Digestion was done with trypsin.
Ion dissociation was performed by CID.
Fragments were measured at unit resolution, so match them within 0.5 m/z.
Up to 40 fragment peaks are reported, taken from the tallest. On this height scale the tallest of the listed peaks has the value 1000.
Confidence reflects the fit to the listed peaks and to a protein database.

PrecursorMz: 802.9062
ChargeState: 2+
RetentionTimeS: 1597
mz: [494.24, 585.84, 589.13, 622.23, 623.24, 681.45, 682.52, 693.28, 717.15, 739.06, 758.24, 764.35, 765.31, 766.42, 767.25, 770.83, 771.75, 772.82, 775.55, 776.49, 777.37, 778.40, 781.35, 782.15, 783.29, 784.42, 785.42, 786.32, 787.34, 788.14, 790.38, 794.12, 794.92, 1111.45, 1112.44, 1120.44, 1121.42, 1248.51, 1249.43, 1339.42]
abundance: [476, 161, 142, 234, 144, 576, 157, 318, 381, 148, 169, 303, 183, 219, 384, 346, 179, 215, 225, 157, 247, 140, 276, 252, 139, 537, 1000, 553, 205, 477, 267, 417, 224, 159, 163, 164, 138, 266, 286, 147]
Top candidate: ATAIGANNQAAQSM[Oxidation]LK
Reliability: 99%
Modifications: oxidation on M14
Formula: C65H113N21O24S
Monoisotopic mass: 1603.7988 Da
Error: -0.6 ppm
Explained intensity: 36%
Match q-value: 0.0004
Order taken from the database: G5-A6, N7-Q9, S13-K16
Explained peaks: y4+ (494.24) | y5+ (622.23) | y6+ (693.28) | y7+ (764.35) | y10+ (1120.44) | y12+ (1248.51) | y13++ (681.45) | y14++ (717.15) | y15++ (767.25) | b12+ (1111.45) | prec-H2O++ (794.12) | y7+ iso1 (765.31) | y10+ iso1 (1121.42)